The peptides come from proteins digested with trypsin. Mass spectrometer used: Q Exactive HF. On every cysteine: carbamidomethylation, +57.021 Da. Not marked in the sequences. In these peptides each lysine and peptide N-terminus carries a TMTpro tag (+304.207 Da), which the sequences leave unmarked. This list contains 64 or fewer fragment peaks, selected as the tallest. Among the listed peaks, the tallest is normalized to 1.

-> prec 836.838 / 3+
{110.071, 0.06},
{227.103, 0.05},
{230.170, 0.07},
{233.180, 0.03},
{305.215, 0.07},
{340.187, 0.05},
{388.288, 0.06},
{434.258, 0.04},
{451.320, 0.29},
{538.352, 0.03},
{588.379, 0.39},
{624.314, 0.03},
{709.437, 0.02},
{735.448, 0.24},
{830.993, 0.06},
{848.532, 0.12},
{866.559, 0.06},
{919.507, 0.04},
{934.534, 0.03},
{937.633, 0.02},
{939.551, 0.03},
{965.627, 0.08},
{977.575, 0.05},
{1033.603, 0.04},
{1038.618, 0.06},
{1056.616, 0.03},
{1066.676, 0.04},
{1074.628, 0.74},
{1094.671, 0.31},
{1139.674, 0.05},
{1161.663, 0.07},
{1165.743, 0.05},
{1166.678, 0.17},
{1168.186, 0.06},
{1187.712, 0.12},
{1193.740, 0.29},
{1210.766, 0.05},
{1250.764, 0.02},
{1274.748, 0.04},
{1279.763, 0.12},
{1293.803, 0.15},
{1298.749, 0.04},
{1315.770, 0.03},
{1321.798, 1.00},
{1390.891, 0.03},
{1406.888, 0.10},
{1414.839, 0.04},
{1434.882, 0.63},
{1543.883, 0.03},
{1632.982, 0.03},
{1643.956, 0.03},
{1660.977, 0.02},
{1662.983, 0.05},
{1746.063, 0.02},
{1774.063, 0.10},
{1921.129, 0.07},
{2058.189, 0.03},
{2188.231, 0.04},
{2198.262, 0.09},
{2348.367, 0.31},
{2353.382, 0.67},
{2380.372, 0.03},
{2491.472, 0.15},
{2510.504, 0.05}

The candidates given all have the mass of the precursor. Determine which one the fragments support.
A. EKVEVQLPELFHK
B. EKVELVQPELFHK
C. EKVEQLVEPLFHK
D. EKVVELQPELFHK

A, that is, EKVEVQLPELFHK. Matched b and y ion counts: 22 for A, 18 for B, 17 for C and 18 for D.

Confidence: secure
Peak identities:
y1+ 451.320
y2+ 588.379
y3+ 735.448
y4+ 848.532
y5+ 977.575
y6+ 1074.628
y7+ 1187.712
y8+ 1315.770
y9+ 1414.839
y10+ 1543.883
b1+ 434.258
b2+ 866.559
b3+ 965.627
b4+ 1094.671
b5+ 1193.740
b6+ 1321.798
b7+ 1434.882
b9+ 1660.977
b9++ 830.993
b10+ 1774.063
b11+ 1921.129
b12+ 2058.189
y6-H2O+ 1056.616
y8-NH3+ 1298.749
b7-NH3++ 709.437
b9-NH3+ 1643.956
a3+ 937.633
a4+ 1066.676
a5+ 1165.743
a6+ 1293.803
a7+ 1406.888
a9+ 1632.982
a10+ 1746.063
int(PE) 227.103
int(LPE) 340.187
int(PELFH) 624.314
H immonium 110.071
whole tag 305.215